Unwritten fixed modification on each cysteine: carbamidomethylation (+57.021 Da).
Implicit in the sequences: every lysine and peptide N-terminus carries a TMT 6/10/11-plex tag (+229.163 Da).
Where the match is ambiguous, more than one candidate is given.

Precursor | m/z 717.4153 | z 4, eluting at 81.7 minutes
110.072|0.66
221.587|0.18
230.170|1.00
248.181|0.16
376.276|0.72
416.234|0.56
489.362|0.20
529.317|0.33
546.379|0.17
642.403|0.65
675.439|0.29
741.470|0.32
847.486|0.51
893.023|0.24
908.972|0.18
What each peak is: 376.276 (y1 +K) | 489.362 (y2 +L) | 675.439 (y3 +W) | 847.486 (y5 +GD) | 416.234 (b2 +AD) | 529.317 (b3 +I) | 642.403 (b4 +L) | 741.470 (b5 +V) | 110.072 (Imm-H) | 230.170 (intact tag)
Match: ADILVTGIGKPEMVHGDWLK
Est. probability: 90%
Calculated monoisotopic mass: 2865.6395 Da | Intensity explained: 85% | Bonds covered: 8 of 19 | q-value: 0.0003 | Source protein: C-1-tetrahydrofolate synthase, cytoplasmic (mthfd1b, Q7ZVV5) | Taxon: Danio rerio

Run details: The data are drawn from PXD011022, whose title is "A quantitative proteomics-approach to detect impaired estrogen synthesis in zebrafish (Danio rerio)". The material is from Danio rerio. Sample conditions: material: testis; time: 21 days exposure. Peptides were produced with trypsin as the protease. The data come from Q Exactive.